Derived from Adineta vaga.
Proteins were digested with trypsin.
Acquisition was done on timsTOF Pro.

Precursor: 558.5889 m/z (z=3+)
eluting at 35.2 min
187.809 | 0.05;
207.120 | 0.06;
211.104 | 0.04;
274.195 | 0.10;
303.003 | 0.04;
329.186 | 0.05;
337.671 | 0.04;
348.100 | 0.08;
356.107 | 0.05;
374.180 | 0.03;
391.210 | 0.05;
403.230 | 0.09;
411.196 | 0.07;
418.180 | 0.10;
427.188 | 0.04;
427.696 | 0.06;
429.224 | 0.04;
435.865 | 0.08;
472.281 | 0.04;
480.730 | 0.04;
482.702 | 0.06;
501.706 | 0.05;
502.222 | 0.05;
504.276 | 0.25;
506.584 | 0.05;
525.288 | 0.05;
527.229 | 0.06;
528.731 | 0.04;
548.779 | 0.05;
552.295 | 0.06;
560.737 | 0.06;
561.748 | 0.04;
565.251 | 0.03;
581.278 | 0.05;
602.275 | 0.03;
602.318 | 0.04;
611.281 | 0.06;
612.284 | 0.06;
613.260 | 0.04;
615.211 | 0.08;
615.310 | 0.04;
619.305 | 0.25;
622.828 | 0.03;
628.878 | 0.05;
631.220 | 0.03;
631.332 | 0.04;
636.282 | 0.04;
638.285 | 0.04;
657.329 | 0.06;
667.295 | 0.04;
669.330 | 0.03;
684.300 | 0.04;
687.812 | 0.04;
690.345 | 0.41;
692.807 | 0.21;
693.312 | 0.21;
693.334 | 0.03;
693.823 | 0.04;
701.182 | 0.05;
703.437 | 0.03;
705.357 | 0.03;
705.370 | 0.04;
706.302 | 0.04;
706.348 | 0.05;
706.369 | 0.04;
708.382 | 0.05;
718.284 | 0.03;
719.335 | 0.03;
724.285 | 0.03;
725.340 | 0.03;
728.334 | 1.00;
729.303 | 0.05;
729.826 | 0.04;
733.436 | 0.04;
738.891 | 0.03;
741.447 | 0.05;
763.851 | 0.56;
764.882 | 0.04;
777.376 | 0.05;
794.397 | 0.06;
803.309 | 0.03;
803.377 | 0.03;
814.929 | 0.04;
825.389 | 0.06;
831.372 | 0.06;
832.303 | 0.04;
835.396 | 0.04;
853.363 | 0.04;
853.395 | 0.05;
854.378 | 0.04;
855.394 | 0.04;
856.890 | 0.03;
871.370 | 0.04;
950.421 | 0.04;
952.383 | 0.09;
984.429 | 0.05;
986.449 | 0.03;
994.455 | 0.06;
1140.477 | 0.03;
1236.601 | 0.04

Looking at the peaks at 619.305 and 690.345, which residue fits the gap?
The spacing comes out at 71.040. That corresponds to alanine (A), residue mass 71.037.

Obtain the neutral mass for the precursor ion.
Evaluating 3 × (m/z − 1.00728) gives 1672.745 Da.

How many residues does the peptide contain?
14 residues.

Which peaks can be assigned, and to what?
y3 +EVR	403.230
y4 +T	504.276
y5 +D	619.305
y6 +A	690.345
y7++ +M	411.196
y8 +E	950.421
y10++ +RD	611.281
y11++ +Y	692.807
y12++ +A	728.334
y13++ +A	763.851
b7	853.395
b8 +M	984.429
b11++ +ADT	636.282
y5-NH3	602.275
y7-H2O	803.377
y11-NH3++	684.300
y12-H2O++	719.335
a7	825.389
internal-AYR	391.210
y11++ isotope	693.312

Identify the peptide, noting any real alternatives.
{"FAAYRDEMADTEVR": 0.99}

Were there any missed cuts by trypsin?
Count: 1. Location: after R5.

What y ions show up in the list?
y3, y4, y5, y6, y7, y8, y10, y11, y12 and y13.